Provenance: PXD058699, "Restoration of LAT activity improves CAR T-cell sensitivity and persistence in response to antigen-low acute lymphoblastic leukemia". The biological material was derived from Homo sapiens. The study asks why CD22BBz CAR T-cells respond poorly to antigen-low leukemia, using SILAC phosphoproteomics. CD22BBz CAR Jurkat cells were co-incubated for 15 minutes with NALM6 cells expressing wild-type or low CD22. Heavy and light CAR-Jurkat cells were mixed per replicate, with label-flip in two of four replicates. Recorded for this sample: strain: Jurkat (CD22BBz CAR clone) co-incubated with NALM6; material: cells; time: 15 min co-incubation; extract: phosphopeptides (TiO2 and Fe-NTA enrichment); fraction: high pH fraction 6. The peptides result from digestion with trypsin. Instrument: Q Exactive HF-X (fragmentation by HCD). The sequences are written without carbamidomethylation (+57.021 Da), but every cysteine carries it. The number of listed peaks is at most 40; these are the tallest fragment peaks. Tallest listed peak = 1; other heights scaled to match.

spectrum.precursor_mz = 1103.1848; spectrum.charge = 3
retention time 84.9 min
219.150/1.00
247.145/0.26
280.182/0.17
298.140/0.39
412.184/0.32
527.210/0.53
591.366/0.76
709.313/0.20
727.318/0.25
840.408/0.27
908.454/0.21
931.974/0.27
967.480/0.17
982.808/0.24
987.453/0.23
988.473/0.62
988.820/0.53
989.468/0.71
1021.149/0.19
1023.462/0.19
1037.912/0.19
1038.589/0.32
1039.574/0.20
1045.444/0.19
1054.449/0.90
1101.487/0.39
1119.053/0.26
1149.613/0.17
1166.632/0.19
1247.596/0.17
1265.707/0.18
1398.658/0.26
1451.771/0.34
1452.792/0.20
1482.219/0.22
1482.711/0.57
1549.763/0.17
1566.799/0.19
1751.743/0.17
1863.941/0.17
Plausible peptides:
* FVPAENDSILM(ox)NPAQDGEVQLSQNDDK(+4)T(ph)K(+4) (low)
* FVPAENDSILM(ox)NPAQDGEVQLS(ph)QNDDK(+4)TK(+4) (low)
The peaks do not settle the modification site.
Organism: Homo sapiens; Observed mass: 3306.533 Da
Peak assignments (top candidate):
219.150/1.00 "a2"
247.145/0.26 "b2"
280.182/0.17 "n/a"
298.140/0.39 "internal-PAE"
412.184/0.32 "internal-PAEN"
527.210/0.53 "internal-PAEND"
591.366/0.76 "n/a"
709.313/0.20 "n/a"
727.318/0.25 "n/a"
840.408/0.27 "n/a"
908.454/0.21 "n/a"
931.974/0.27 "y17-98^2"
967.480/0.17 "n/a"
982.808/0.24 "n/a"
987.453/0.23 "n/a"
988.473/0.62 "n/a"
988.820/0.53 "n/a"
989.468/0.71 "n/a"
1021.149/0.19 "n/a"
1023.462/0.19 "y8"
1037.912/0.19 "n/a"
1038.589/0.32 "n/a"
1039.574/0.20 "n/a"
1045.444/0.19 "n/a"
1054.449/0.90 "n/a"
1101.487/0.39 "n/a"
1119.053/0.26 "y20-98^2"
1149.613/0.17 "n/a"
1166.632/0.19 "y10-98"
1247.596/0.17 "y10-17"
1265.707/0.18 "y11-98"
1398.658/0.26 "n/a"
1451.771/0.34 "y13-98"
1452.792/0.20 "n/a"
1482.219/0.22 "y27-98^2"
1482.711/0.57 "y27-98^2 isotope"
1549.763/0.17 "y13"
1566.799/0.19 "y14-98"
1751.743/0.17 "n/a"
1863.941/0.17 "n/a"